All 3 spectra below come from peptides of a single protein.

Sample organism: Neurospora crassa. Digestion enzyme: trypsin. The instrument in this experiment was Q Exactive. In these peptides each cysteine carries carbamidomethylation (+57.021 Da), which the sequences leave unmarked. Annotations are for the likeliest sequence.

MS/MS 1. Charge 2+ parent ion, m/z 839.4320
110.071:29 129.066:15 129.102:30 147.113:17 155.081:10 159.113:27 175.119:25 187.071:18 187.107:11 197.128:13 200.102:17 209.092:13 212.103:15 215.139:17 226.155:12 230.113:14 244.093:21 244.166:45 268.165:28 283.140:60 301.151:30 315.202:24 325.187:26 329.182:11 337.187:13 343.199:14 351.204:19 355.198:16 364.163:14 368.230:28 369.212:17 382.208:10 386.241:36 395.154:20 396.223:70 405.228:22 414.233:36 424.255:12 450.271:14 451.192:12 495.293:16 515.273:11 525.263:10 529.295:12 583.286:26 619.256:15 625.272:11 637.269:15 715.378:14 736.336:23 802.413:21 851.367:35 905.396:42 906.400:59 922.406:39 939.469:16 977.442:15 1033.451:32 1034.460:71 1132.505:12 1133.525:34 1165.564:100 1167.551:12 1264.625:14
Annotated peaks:
y1 +K: 147.113
y2 +P: 244.166
y3 +A: 315.202
y5 +VD: 529.295
y6 +W: 715.378
y7 +S: 802.413
y8 +H: 939.469
y10 +PE: 1165.564
y10^2+: 583.286
y11 +V: 1264.625
b2 +AG: 129.066
b3 +A: 200.102
b4 +T: 301.151
b5 +L: 414.233
y1-H2O: 129.102
y2-H2O: 226.155
b4-H2O: 283.140
b5-H2O: 396.223
b6-H2O: 495.293
a5: 386.241
int GAT-H2O: 212.103
int GAT: 230.113
int GATL: 343.199
int PEH: 364.163
int PEHS: 451.192
int PEHSW: 637.269
immonium H: 110.071
Leading candidate: AGATLVPEHSWVDAPK
Est. probability: 0.99

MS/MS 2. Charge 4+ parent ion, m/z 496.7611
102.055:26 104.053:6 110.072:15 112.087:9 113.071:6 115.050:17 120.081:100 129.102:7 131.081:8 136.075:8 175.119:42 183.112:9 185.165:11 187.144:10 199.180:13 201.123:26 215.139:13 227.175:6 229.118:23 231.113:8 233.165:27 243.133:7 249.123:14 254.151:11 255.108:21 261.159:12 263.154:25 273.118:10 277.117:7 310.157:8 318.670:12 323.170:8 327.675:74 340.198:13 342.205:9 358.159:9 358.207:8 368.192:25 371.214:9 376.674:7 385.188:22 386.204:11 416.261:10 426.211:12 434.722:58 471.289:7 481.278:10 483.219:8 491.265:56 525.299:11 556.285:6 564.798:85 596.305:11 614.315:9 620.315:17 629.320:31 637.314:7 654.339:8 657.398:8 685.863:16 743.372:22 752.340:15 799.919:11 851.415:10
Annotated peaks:
y1 +R: 175.119
y4 +HGR: 525.299
y4^2+: 263.154
y5 +E: 654.339
y5^2+: 327.675
y6^2+ +D: 385.188
y7^2+ +V: 434.722
y8^2+ +L: 491.265
y9^2+ +F: 564.798
y10^2+ +E: 629.320
y11^2+ +L: 685.863
y12^2+ +D: 743.372
y13^2+ +L: 799.919
b2 +GG: 115.050
b4 +GT: 273.118
b5 +L: 386.204
b7 +LD: 614.315
y3-NH3: 371.214
y5-NH3: 637.314
y5-H2O^2+: 318.670
y6-NH3: 752.340
y6-NH3^2+: 376.674
y7-NH3: 851.415
y7-NH3^2+: 426.211
y9-NH3^2+: 556.285
y10-H2O^2+: 620.315
b4-H2O: 255.108
b5-H2O: 368.192
b6-H2O: 481.278
b7-H2O: 596.305
a5: 358.207
int TL-CO: 187.144
int LL-CO: 199.180
int LD-CO: 201.123
int TL: 215.139
int LL: 227.175
int LD: 229.118
int FL-CO: 233.165
int LE: 243.133
int EF-CO: 249.123
int FL: 261.159
int EF: 277.117
int LLD: 342.205
int DLE: 358.159
immonium E: 102.055
immonium H: 110.072
immonium R-NH3: 112.087
immonium F: 120.081
Leading candidate: GGGTLLDLEFLVDEHGRR
Est. probability: 0.99

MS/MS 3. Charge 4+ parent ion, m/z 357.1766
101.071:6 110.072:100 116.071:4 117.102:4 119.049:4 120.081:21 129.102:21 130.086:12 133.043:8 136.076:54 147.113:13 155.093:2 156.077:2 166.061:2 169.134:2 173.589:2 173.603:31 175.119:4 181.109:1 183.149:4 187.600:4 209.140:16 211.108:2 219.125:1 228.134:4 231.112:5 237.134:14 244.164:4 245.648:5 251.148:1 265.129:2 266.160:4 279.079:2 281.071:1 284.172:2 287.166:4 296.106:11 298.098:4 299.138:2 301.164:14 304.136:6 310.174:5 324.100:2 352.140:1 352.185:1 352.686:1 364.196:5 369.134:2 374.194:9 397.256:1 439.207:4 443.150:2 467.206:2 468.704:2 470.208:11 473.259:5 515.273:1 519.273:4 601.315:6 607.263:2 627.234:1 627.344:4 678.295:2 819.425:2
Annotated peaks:
y1 +K: 147.113
y2 +Y: 310.174
y3 +C: 470.208
y4 +H: 607.263
y4^2+: 304.136
y5 +A: 678.295
b2 +HV: 237.134
b3 +H: 374.194
b3^2+: 187.600
b4 +V: 473.259
b5 +Q: 601.315
b5^2+: 301.164
b7 +FA: 819.425
y1-H2O: 129.102
y1-NH3: 130.086
y7-NH3^2+: 468.704
b2-H2O: 219.125
a2: 209.140
int VQ: 228.134
int CY-CO: 296.106
int HC: 298.098
int CY: 324.100
int AHC: 369.134
immonium Q: 101.071
immonium H: 110.072
immonium F: 120.081
immonium C(cam): 133.043
immonium Y: 136.076
Leading candidate: HVHVQFAHCYK
Est. probability: 0.99

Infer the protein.
Saccharopine dehydrogenase [NAD(+), L-lysine-forming] (lys-4, Q7SFX6).

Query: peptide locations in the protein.
AGATLVPEHSWVDAPK (54-69), HVHVQFAHCYK (88-98), GGGTLLDLEFLVDEHGRR (113-130).

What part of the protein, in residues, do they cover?
The coverage comes to 45 of 372 residues, or 12%.